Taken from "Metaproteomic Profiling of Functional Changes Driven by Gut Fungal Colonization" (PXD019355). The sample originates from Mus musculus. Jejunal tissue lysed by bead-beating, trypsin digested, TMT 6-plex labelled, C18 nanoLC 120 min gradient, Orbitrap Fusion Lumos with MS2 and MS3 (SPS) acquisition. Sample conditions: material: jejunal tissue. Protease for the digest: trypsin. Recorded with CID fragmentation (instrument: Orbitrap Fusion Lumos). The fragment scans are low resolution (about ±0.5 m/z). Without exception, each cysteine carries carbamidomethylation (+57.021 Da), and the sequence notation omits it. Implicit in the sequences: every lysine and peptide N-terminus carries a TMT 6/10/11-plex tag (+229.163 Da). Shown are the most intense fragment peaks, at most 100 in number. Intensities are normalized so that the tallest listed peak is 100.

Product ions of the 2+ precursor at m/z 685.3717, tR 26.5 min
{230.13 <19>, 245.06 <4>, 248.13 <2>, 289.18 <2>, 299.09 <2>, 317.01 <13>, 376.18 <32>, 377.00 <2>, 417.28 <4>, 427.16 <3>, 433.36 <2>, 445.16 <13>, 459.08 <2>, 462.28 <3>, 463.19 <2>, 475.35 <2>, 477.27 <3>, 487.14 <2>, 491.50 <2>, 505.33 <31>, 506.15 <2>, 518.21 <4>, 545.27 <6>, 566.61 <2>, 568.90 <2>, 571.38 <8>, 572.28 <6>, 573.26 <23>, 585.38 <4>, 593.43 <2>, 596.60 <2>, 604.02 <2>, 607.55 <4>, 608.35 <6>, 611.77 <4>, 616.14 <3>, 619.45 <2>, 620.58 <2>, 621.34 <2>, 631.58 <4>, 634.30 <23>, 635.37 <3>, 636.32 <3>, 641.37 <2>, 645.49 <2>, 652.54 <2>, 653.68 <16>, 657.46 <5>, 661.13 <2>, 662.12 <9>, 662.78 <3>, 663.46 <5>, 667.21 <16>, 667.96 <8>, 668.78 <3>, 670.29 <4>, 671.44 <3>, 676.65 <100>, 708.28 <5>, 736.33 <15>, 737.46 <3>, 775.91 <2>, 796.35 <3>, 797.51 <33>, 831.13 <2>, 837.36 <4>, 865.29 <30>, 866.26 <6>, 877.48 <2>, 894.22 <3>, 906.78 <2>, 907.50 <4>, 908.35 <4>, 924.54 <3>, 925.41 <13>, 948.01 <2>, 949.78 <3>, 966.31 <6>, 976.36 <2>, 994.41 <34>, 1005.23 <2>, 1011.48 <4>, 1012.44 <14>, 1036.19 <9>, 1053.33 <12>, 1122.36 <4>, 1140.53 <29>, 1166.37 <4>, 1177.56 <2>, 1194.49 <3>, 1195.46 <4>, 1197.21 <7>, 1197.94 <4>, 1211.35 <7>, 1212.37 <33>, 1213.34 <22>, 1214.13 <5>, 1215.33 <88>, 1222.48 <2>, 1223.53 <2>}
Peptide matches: {"SQQYEEK": 0.99}
Modifications: only the fixed ones
Monoisotopic mass: 1368.7291 Da
Mass error: -0.2 ppm
Intensity explained: 47%
Cleavages seen: 6 of 6
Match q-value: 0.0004
Observed mass: 1368.729 Da
Termini: one end was not made by the enzyme
Assigned peaks: 289.18 = a1+, 317.01 = b1+, 376.18 = y1+, 377.00 = y1+ isotope, 417.28 = a2+, 427.16 = b2-H2O+, 445.16 = b2+, 505.33 = y2+, 506.15 = y2+ isotope, 545.27 = a3+, 573.26 = b3+, 634.30 = y3+, 635.37 = y3+ isotope, 676.65 = precursor-H2O++, 708.28 = a4+, 736.33 = b4+, 737.46 = b4+ isotope, 797.51 = y4+, 837.36 = a5+, 865.29 = b5+, 866.26 = b5+ isotope, 907.50 = y5-H2O+, 925.41 = y5+, 994.41 = b6+, 1053.33 = y6+